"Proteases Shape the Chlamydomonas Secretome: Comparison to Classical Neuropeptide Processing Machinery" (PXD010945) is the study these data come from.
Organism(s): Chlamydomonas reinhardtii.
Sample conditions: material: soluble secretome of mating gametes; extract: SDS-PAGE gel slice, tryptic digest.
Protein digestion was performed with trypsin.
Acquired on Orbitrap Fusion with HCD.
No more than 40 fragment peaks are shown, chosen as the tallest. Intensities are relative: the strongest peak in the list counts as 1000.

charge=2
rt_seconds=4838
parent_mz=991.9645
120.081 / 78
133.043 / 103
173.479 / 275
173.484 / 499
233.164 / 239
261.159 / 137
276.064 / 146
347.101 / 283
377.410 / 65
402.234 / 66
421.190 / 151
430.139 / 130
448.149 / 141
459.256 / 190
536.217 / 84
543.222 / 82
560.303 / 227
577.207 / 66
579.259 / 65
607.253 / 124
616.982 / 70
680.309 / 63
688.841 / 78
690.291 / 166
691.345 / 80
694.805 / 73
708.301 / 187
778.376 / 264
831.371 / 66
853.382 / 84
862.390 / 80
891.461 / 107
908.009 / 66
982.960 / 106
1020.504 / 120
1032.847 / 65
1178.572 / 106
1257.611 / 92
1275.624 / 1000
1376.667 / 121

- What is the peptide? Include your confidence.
  FLC[Carbamidomethyl]DATPGTEISMTGPTGK - 0.99

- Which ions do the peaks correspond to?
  {"1275.624": "y13", "347.101": "internal C[Carbamidomethyl]DA", "778.376": "y8", "233.164": "a2", "560.303": "y6", "459.256": "y5", "708.301": "b6", "690.291": "b6-H2O", "421.190": "b3", "276.064": "internal C[Carbamidomethyl]D", "448.149": "internal C[Carbamidomethyl]DAT", "261.159": "b2", "607.253": "b5", "1376.667": "y14", "1020.504": "y10", "891.461": "y9", "982.960": "precursor-H2O++", "1178.572": "y12", "133.043": "imm(C(cam))", "1257.611": "y13-H2O", "536.217": "b4", "691.345": "y7", "688.841": "y14++", "120.081": "imm(F)", "402.234": "y4", "579.259": "a5", "680.309": "a6"}

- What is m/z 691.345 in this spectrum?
  m/z 691.345 is y7: the last 7 residues (MTGPTGK), charge 1+.

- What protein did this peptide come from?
  Ferredoxin--NADP reductase, chloroplastic (PETH, P53991), residues 176 to 194; number of other genes with the same peptide: 3.

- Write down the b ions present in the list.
  b2, b3, b4, b5 and b6.

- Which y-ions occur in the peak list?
  y4, y5, y6, y7, y8, y9, y10, y12, y13 and y14.